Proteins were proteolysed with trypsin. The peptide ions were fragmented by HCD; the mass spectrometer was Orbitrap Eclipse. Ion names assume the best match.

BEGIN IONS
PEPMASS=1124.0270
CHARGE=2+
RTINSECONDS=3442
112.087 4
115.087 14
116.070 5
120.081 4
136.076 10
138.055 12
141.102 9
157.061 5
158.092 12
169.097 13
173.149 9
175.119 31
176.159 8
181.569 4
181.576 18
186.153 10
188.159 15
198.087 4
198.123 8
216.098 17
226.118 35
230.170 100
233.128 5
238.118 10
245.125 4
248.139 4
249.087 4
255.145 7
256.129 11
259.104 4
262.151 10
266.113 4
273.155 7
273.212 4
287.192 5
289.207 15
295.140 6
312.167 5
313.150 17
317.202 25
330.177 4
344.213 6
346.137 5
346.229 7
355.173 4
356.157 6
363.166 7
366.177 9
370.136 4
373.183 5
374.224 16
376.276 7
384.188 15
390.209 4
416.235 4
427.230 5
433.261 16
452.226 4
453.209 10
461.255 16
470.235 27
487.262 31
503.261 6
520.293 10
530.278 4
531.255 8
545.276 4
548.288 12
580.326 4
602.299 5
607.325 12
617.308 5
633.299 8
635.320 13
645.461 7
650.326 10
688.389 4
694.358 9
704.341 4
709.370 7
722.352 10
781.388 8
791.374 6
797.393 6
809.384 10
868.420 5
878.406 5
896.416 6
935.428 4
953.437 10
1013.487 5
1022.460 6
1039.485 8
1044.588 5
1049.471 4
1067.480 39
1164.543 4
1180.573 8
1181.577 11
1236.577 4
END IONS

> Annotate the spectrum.
Imm-R-NH3 112.087
Imm-F 120.081
Imm-Y 136.076
y1-NH3 158.092
y1 175.119
cleaved tag 230.170
int PAS-H2O 238.118
y2-NH3 245.125
int PAS 256.129
int SGN 259.104
y2 262.151
a1 289.207
int PQS-H2O 295.140
int PQS 313.150
b1 317.202
int SSGN 346.137
a2 346.229
int SGNP 356.157
int SQF 363.166
y3-NH3 373.183
b2 374.224
int PASQ 384.188
y3 390.209
a3 433.261
b3 461.255
y4-NH3 470.235
y4 487.262
a4 520.293
b4-H2O 530.278
int PASQF 531.255
b4 548.288
a5 607.325
b5-H2O 617.308
y5-NH3 633.299
b5 635.320
y5 650.326
a6 694.358
b6-H2O 704.341
b6 722.352
a7 781.388
b7-H2O 791.374
y6 797.393
b7 809.384
a8 868.420
b8-H2O 878.406
b8 896.416
b9-H2O 935.428
b9 953.437
a10 1039.485
b10-H2O 1049.471
b10 1067.480
b11 1164.543
y10 1180.573
y10 M+1 1181.577

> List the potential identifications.
(+229.16)-SGSSSSSSGNPASQFYPQSR (confidence 99%)

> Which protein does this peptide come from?
Kinesin-like protein KIF3B (Kif3b, Q61771), residues 723 to 742.